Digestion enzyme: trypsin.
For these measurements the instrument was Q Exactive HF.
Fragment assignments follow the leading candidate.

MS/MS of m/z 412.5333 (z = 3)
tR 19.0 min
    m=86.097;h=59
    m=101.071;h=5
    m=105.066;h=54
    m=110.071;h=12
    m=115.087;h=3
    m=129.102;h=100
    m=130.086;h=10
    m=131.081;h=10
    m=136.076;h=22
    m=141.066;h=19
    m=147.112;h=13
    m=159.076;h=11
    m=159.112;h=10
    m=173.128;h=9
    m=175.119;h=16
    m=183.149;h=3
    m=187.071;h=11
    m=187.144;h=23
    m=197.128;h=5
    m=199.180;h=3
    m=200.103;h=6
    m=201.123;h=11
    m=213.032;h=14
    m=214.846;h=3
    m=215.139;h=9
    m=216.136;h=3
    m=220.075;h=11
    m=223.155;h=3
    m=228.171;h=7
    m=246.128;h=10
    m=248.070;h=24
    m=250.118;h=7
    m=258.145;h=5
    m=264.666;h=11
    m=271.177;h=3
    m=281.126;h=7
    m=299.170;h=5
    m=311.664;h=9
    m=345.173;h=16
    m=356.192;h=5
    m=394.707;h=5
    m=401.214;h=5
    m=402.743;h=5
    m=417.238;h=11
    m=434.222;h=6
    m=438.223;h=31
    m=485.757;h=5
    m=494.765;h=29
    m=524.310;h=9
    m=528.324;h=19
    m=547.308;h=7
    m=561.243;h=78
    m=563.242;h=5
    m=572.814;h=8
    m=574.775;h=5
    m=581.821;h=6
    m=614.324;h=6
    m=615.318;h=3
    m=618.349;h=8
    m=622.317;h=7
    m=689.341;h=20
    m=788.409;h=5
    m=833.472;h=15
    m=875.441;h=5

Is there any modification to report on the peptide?
Yes. To be listed: carbamidomethylation on C2 and carbamidomethylation on C8.

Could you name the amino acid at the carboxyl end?
That is arginine (R).

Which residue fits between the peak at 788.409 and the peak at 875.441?
The gap amounts to 87.032; the matching residue is serine (S) at residue mass 87.032.

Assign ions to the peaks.
175.119 → y1
561.243 → y4
281.126 → y4(2+)
689.341 → y5
345.173 → y5(2+)
788.409 → y6
394.707 → y6(2+)
875.441 → y7
438.223 → y7(2+)
494.765 → y8(2+)
574.775 → y9(2+)
248.070 → b2
485.757 → y8-H2O(2+)
220.075 → a2
86.097 → immonium L/I

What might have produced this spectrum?
* SC[Carbamidomethyl]LSVKPC[Carbamidomethyl]ER | very high

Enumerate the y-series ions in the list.
y1, y4, y5, y6, y7, y8 and y9.

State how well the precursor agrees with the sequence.
The deviation from the calculated m/z of 412.5339 is -1.4 ppm.

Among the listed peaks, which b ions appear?
b2.